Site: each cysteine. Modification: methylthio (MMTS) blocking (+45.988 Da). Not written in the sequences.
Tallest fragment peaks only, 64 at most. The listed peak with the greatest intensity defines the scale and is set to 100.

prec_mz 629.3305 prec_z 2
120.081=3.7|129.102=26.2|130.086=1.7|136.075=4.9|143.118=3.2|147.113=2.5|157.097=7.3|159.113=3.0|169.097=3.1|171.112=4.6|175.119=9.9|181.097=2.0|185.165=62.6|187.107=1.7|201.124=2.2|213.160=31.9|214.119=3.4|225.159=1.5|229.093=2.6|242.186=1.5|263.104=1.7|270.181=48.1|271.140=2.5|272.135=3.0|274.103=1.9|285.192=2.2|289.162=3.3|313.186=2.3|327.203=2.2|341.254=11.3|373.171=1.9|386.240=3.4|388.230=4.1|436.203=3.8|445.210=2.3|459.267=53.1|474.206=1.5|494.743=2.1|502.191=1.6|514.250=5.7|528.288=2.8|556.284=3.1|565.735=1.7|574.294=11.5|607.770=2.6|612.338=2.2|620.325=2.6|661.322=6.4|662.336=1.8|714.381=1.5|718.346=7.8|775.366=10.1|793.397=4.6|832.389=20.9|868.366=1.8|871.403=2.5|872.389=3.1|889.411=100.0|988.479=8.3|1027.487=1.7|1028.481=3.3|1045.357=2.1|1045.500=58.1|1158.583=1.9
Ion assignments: y(1)+ +R = 175.119; y(2)+ +N = 289.162; y(3)+ +V = 388.230; y(4)+ +A = 459.267; y(5)+ +N[+0.9840] = 574.294; y(6)+ +S = 661.322; y(7)+ +G = 718.346; y(8)+ +G = 775.366; y(9)+ +G = 832.389; y(10)+ +G = 889.411; y(10)++ = 445.210; y(11)+ +V = 988.479; y(11)++ = 494.743; y(12)+ +G = 1045.500; y(13)+ +I = 1158.583; b(2)+ +VI = 213.160; b(3)+ +G = 270.181; y(2)-NH3+ = 272.135; y(10)-H2O+ = 871.403; y(10)-NH3+ = 872.389; y(10)-H2O++ = 436.203; y(12)-H2O+ = 1027.487; y(12)-NH3+ = 1028.481; y(12)-H2O++ = 514.250; a(2)+ = 185.165; a(3)+ = 242.186; p-H2O++ = 620.325; int. GV-CO = 129.102; int. IG-CO = 143.118; int. GV = 157.097; int. IG = 171.112; int. VN = 214.119; int. GGGG = 229.093; int. GVGG = 271.140; int. SN[+0.9840]A = 274.103; int. IGVG = 327.203; int. SN[+0.9840]AV = 373.171
Candidate: VIGVGGGGSN[+0.9840]AVNR
Certainty: 0.99
Theoretical neutral mass: 1256.6473 Da
Precursor error: -0.7 ppm
Explained intensity: 88%
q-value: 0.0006
Measured neutral mass: 1256.646 Da
Order taken from the database: none

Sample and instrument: Organism of origin: Marchantia polymorpha. The protease used was trypsin. Instrument used: Orbitrap Exploris 480. Fragmentation used: HCD.